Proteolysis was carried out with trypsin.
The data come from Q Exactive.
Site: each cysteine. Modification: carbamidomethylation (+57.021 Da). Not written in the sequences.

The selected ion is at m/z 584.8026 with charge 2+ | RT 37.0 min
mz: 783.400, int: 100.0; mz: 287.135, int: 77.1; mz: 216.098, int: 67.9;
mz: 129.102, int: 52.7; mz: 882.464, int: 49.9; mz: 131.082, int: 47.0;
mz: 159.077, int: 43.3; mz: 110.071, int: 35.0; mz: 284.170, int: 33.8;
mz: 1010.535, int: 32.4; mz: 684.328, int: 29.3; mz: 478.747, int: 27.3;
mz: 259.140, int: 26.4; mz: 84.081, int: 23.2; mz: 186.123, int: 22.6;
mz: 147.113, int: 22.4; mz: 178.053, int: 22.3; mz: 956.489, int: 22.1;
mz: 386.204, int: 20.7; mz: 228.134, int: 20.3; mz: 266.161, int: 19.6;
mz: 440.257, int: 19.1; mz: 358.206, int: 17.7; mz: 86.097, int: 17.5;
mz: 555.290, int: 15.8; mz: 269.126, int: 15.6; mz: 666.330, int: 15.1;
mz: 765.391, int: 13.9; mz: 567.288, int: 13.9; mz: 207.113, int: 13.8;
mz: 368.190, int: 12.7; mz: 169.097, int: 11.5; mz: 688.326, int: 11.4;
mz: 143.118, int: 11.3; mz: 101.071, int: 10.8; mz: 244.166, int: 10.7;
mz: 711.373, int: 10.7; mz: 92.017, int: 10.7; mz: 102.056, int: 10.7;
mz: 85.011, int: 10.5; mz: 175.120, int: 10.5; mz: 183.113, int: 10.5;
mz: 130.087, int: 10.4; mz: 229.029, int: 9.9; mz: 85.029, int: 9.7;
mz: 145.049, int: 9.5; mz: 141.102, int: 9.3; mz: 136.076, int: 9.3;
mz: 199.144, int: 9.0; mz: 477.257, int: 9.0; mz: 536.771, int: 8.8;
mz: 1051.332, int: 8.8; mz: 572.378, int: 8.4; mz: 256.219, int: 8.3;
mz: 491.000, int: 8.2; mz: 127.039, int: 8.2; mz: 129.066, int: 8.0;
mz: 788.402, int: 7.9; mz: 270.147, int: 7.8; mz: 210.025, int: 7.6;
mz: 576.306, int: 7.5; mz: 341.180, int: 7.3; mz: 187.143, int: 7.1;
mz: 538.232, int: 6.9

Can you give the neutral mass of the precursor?
1167.591 Da [(m/z − 1.00728) × 2].

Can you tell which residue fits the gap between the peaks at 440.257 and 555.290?
It works out to 115.033, which fits asparagine (N) with deamidation (residue mass 115.027).

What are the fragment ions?
147.113 -> y1, 284.170 -> y2, 440.257 -> y4, 555.290 -> y5, 684.328 -> y6, 783.400 -> y7, 882.464 -> y8, 477.257 -> y9++, 1010.535 -> y10, 159.077 -> b2, 216.098 -> b3, 287.135 -> b4, 386.204 -> b5, 129.102 -> y1-H2O, 130.087 -> y1-NH3, 266.161 -> y2-H2O, 666.330 -> y6-H2O, 765.391 -> y7-H2O, 269.126 -> b4-H2O, 368.190 -> b5-H2O, 131.082 -> a2, 259.140 -> a4, 358.206 -> a5, 101.071 -> int. AG-CO, 129.066 -> int. AG, 199.144 -> int. VV, 228.134 -> int. GAV, 84.081 -> immonium K-NH3, 102.056 -> immonium E, 110.071 -> immonium H

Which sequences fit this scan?
SAGAVVEN[+0.9840]GVHK
Estimated confidence: 0.99
Next best: n/a